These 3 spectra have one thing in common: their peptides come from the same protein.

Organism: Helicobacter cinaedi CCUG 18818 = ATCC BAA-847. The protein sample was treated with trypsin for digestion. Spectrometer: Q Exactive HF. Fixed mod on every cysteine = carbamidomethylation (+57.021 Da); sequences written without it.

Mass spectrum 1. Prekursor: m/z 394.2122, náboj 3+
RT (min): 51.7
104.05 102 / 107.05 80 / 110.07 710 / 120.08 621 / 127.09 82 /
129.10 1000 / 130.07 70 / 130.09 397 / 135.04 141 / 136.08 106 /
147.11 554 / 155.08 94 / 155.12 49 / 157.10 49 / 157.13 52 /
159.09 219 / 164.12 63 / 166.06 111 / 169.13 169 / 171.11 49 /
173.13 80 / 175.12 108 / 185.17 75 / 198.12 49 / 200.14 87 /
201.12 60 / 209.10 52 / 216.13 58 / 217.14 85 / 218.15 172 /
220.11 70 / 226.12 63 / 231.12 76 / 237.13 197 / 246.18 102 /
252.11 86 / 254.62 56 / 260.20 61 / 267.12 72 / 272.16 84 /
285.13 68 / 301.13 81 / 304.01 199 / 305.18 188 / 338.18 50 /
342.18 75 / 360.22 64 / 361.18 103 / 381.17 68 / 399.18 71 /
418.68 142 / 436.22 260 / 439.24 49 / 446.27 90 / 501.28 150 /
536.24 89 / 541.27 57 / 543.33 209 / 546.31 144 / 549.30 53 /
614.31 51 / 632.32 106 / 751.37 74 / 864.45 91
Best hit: TSKLDSLMSAK
Probability correct: 0.99
Peaks accounted for:
104.05 102 [immonium M] / 107.05 80 [unassigned] / 110.07 710 [unassigned] / 120.08 621 [unassigned] / 127.09 82 [unassigned] /
129.10 1000 [y1-H2O+] / 130.07 70 [unassigned] / 130.09 397 [y1-NH3+] / 135.04 141 [unassigned] / 136.08 106 [unassigned] /
147.11 554 [y1+] / 155.08 94 [unassigned] / 155.12 49 [unassigned] / 157.10 49 [unassigned] / 157.13 52 [unassigned] /
159.09 219 [b3++] / 164.12 63 [unassigned] / 166.06 111 [unassigned] / 169.13 169 [unassigned] / 171.11 49 [unassigned] /
173.13 80 [unassigned] / 175.12 108 [unassigned] / 185.17 75 [unassigned] / 198.12 49 [unassigned] / 200.14 87 [y2-H2O+] /
201.12 60 [y2-NH3+] / 209.10 52 [unassigned] / 216.13 58 [unassigned] / 217.14 85 [unassigned] / 218.15 172 [y2+] /
220.11 70 [unassigned] / 226.12 63 [unassigned] / 231.12 76 [unassigned] / 237.13 197 [unassigned] / 246.18 102 [unassigned] /
252.11 86 [unassigned] / 254.62 56 [unassigned] / 260.20 61 [unassigned] / 267.12 72 [unassigned] / 272.16 84 [unassigned] /
285.13 68 [unassigned] / 301.13 81 [unassigned] / 304.01 199 [unassigned] / 305.18 188 [y3+] / 338.18 50 [unassigned] /
342.18 75 [unassigned] / 360.22 64 [unassigned] / 361.18 103 [unassigned] / 381.17 68 [unassigned] / 399.18 71 [unassigned] /
418.68 142 [unassigned] / 436.22 260 [y4+] / 439.24 49 [unassigned] / 446.27 90 [unassigned] / 501.28 150 [unassigned] /
536.24 89 [unassigned] / 541.27 57 [unassigned] / 543.33 209 [unassigned] / 546.31 144 [unassigned] / 549.30 53 [y5+] /
614.31 51 [b6-H2O+] / 632.32 106 [b6+] / 751.37 74 [y7+] / 864.45 91 [y8+]

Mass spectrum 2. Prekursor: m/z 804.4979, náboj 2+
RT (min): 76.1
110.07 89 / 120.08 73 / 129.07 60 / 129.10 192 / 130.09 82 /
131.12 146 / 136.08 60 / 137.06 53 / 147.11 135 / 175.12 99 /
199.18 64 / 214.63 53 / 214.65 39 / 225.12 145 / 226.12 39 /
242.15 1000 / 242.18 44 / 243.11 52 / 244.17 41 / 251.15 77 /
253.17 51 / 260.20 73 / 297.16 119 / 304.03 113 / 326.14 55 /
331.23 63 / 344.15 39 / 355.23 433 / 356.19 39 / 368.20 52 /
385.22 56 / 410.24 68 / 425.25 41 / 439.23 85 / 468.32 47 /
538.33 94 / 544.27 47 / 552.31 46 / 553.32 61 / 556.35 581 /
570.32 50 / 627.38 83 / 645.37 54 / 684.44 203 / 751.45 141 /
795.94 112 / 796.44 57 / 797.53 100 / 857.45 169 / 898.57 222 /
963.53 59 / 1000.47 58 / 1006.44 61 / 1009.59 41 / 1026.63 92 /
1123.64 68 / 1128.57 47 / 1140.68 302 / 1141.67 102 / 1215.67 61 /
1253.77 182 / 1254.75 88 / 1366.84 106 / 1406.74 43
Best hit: LQIINQTIKPQALK
Probability correct: 0.99
Peaks accounted for:
110.07 89 [unassigned] / 120.08 73 [unassigned] / 129.07 60 [unassigned] / 129.10 192 [y1-H2O+] / 130.09 82 [y1-NH3+] /
131.12 146 [unassigned] / 136.08 60 [unassigned] / 137.06 53 [unassigned] / 147.11 135 [y1+] / 175.12 99 [unassigned] /
199.18 64 [unassigned] / 214.63 53 [unassigned] / 214.65 39 [unassigned] / 225.12 145 [b2-NH3+] / 226.12 39 [internal PQ] /
242.15 1000 [b2+] / 242.18 44 [unassigned] / 243.11 52 [internal NQ] / 244.17 41 [unassigned] / 251.15 77 [unassigned] /
253.17 51 [unassigned] / 260.20 73 [y2+] / 297.16 119 [internal PQA] / 304.03 113 [unassigned] / 326.14 55 [internal NQT-H2O] /
331.23 63 [y3+] / 344.15 39 [internal NQT] / 355.23 433 [b3+] / 356.19 39 [internal INQ] / 368.20 52 [unassigned] /
385.22 56 [unassigned] / 410.24 68 [internal PQAL] / 425.25 41 [internal KPQA] / 439.23 85 [unassigned] / 468.32 47 [b4+] /
538.33 94 [unassigned] / 544.27 47 [unassigned] / 552.31 46 [unassigned] / 553.32 61 [unassigned] / 556.35 581 [y5+] /
570.32 50 [unassigned] / 627.38 83 [y11++] / 645.37 54 [unassigned] / 684.44 203 [y6+] / 751.45 141 [unassigned] /
795.94 112 [unassigned] / 796.44 57 [unassigned] / 797.53 100 [y7+] / 857.45 169 [unassigned] / 898.57 222 [y8+] /
963.53 59 [unassigned] / 1000.47 58 [unassigned] / 1006.44 61 [unassigned] / 1009.59 41 [unassigned] / 1026.63 92 [y9+] /
1123.64 68 [y10-NH3+] / 1128.57 47 [unassigned] / 1140.68 302 [y10+] / 1141.67 102 [unassigned] / 1215.67 61 [unassigned] /
1253.77 182 [y11+] / 1254.75 88 [unassigned] / 1366.84 106 [y12+] / 1406.74 43 [unassigned]
Further peaks fit a co-eluting peptide: LRDLFPDKYVSVR, 2+, precursor 804.45. Ions: y1+ 175.12, b3+ 385.22, b5+ 645.37, y6+ 751.45, b7+ 857.45, y8+ 963.53

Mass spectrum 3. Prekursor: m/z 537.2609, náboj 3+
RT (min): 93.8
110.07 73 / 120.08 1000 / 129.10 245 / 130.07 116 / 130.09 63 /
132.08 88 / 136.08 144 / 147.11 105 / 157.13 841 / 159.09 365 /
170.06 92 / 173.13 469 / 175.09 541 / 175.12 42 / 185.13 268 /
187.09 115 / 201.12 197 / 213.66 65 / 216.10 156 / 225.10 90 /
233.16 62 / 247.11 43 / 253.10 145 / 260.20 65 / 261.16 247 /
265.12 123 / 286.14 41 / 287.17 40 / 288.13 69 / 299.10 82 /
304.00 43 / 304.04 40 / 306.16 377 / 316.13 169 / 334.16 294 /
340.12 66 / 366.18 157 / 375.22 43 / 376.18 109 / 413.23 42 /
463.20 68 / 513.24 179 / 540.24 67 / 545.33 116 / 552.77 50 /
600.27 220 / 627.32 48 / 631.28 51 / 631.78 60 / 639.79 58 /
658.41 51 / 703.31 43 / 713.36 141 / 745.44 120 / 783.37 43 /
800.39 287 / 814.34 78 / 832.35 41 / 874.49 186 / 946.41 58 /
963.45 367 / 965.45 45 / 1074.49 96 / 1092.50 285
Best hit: ALFWEYSLSHDNK
Probability correct: 0.99
Peaks accounted for:
110.07 73 [immonium H] / 120.08 1000 [immonium F] / 129.10 245 [y1-H2O+] / 130.07 116 [unassigned] / 130.09 63 [y1-NH3+] /
132.08 88 [unassigned] / 136.08 144 [immonium Y] / 147.11 105 [y1+] / 157.13 841 [a2+] / 159.09 365 [immonium W] /
170.06 92 [unassigned] / 173.13 469 [unassigned] / 175.09 541 [unassigned] / 175.12 42 [unassigned] / 185.13 268 [b2+] /
187.09 115 [unassigned] / 201.12 197 [unassigned] / 213.66 65 [unassigned] / 216.10 156 [unassigned] / 225.10 90 [internal SH] /
233.16 62 [unassigned] / 247.11 43 [unassigned] / 253.10 145 [unassigned] / 260.20 65 [unassigned] / 261.16 247 [y2+] /
265.12 123 [unassigned] / 286.14 41 [unassigned] / 287.17 40 [unassigned] / 288.13 69 [internal WE-CO] / 299.10 82 [unassigned] /
304.00 43 [unassigned] / 304.04 40 [unassigned] / 306.16 377 [internal FW-CO] / 316.13 169 [internal WE] / 334.16 294 [internal FW] /
340.12 66 [internal SHD] / 366.18 157 [unassigned] / 375.22 43 [unassigned] / 376.18 109 [y3+] / 413.23 42 [unassigned] /
463.20 68 [internal FWE] / 513.24 179 [y4+] / 540.24 67 [unassigned] / 545.33 116 [unassigned] / 552.77 50 [unassigned] /
600.27 220 [y5+] / 627.32 48 [unassigned] / 631.28 51 [y10-NH3++] / 631.78 60 [y10-NH3++ 13C] / 639.79 58 [y10++] /
658.41 51 [unassigned] / 703.31 43 [unassigned] / 713.36 141 [y6+] / 745.44 120 [unassigned] / 783.37 43 [y7-NH3+] /
800.39 287 [y7+] / 814.34 78 [unassigned] / 832.35 41 [unassigned] / 874.49 186 [unassigned] / 946.41 58 [unassigned] /
963.45 367 [y8+] / 965.45 45 [unassigned] / 1074.49 96 [y9-H2O+] / 1092.50 285 [y9+]
Further peaks fit a co-eluting peptide: SLESLGLDIK, 2+, precursor 537.81. Ions: b2+ 201.12, y2+ 260.20, y3+ 375.22, y5+ 545.33, y6+ 658.41, y7+ 745.44, y8+ 874.49

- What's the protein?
  Soluble lytic murein transglycosylase (HCBAA847_0428, A0AAI8MLF6).

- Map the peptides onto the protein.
  TSKLDSLMSAK (63-73), LQIINQTIKPQALK (168-181), ALFWEYSLSHDNK (262-274).

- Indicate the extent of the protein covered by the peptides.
  38 out of 542 residues (7%).